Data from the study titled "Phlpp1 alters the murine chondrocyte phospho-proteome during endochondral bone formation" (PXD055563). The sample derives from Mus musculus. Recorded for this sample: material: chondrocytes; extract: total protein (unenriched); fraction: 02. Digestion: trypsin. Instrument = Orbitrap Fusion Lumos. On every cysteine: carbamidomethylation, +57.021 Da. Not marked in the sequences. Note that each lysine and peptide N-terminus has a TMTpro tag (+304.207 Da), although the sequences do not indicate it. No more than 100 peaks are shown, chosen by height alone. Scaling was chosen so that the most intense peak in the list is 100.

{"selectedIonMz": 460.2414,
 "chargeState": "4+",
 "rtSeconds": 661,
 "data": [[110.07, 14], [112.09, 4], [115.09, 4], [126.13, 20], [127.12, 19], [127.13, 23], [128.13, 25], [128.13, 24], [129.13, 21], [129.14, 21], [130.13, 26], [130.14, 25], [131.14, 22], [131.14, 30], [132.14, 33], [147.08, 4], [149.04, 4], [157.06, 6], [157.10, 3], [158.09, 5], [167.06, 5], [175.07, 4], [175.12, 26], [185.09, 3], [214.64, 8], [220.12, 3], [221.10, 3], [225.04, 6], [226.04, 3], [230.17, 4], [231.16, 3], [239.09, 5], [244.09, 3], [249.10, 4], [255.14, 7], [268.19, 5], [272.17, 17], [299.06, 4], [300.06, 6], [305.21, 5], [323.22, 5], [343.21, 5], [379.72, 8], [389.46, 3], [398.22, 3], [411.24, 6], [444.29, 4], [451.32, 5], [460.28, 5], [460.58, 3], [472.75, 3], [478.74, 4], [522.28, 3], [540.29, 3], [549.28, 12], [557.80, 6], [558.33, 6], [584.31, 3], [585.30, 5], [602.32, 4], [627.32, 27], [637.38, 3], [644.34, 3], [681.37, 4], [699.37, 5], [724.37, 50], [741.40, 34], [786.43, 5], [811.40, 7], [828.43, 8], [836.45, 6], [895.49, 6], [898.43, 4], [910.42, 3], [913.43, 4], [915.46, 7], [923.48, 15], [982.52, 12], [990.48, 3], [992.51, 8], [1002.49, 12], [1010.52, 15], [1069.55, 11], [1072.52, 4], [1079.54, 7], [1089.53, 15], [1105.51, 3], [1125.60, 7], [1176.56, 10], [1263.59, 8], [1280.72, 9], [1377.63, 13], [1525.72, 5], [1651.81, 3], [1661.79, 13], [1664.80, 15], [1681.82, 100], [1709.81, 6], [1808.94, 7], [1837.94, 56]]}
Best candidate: RNSSSSSSPSERPR
Estimated confidence: 0.99
Monoisotopic mass: 1836.9363 Da
Intensity explained: 67%
Backbone bonds with an ion: 12 of 13
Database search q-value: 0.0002
From protein: Echinoderm microtubule-associated protein-like 3 (Eml3, Q8VC03)
Position in protein: 155-168
Protein's organism: Mus musculus
Stretches of unproven order: S10-E11
Interpreted peaks: y1 (175.12) | y2 (272.17) | y3++ (214.64) | y5 (644.34) | y6 (741.40) | y7 (828.43) | y8 (915.46) | y9 (1002.49) | y10 (1089.53) | y11 (1176.56) | y12 (1263.59) | y13 (1377.63) | b1++ (231.16) | b5 (836.45) | b6 (923.48) | b7 (1010.52) | b8++ (549.28) | y1-NH3 (158.09) | y2-NH3 (255.14) | y3-NH3 (411.24) | y4-NH3 (540.29) | y5-NH3 (627.32) | y6-NH3 (724.37) | y7-NH3 (811.40) | y8-NH3 (898.43) | b2-NH3 (558.33) | b7-H2O (992.51) | b8-H2O (1079.54) | a6 (895.49) | a7 (982.52) | parent (1837.94) | int. SS-CO (147.08) | int. SS-H2O (157.06) | int. SP-CO (157.10) | int. SS (175.07) | int. SP (185.09) | R-NH3 immonium (112.09) | intact tag (305.21) | reporter ion (126.13) | reporter ion (127.12) | reporter ion (127.13) | reporter ion (128.13) | reporter ion (128.13) | reporter ion (129.13) | reporter ion (129.14) | reporter ion (130.13) | reporter ion (130.14) | reporter ion (131.14) | reporter ion (131.14) | reporter ion (132.14)